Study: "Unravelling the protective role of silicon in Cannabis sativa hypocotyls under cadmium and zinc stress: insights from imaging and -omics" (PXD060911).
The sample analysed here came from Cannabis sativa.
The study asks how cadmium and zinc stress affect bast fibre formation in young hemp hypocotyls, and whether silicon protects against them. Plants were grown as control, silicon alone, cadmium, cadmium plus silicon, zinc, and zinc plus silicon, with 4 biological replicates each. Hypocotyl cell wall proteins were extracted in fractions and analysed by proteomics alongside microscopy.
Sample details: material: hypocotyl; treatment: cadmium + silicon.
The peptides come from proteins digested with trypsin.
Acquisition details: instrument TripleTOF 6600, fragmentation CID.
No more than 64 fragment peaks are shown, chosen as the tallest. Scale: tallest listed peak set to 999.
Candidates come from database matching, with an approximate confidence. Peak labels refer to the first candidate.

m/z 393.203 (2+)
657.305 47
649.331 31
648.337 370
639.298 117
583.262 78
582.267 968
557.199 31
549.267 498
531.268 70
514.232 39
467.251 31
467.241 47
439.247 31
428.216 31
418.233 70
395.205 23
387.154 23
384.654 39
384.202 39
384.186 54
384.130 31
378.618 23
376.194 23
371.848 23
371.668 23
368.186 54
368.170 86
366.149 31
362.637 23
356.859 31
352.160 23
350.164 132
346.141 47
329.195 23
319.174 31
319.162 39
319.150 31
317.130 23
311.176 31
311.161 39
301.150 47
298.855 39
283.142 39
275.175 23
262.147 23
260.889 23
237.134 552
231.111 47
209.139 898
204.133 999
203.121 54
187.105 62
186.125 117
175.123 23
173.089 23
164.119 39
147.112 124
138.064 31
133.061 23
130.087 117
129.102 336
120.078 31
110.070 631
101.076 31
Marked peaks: 147.112 -> y1, 204.133 -> y2, 319.162 -> y3, 418.233 -> y4, 549.267 -> y5, 648.337 -> y6, 237.134 -> b2, 368.170 -> b3, 467.241 -> b4, 582.267 -> b5, 639.298 -> b6, 129.102 -> y1-H2O, 130.087 -> y1-NH3, 186.125 -> y2-H2O, 187.105 -> y2-NH3, 301.150 -> y3-H2O, 350.164 -> b3-H2O, 209.139 -> a2, 439.247 -> a4, 384.202 -> precursor-H2O²⁺, 346.141 -> internal-MVD, 110.070 -> imm. H
Leading candidate: HVMVDGK
Chance of being right: 0.98
Molecular formula: C33H56N10O10S | Calculated mass: 784.3902 Da | Explained intensity: 82% | Cleavages seen: 6 of 6 | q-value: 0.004 | Neutral mass: 784.391 Da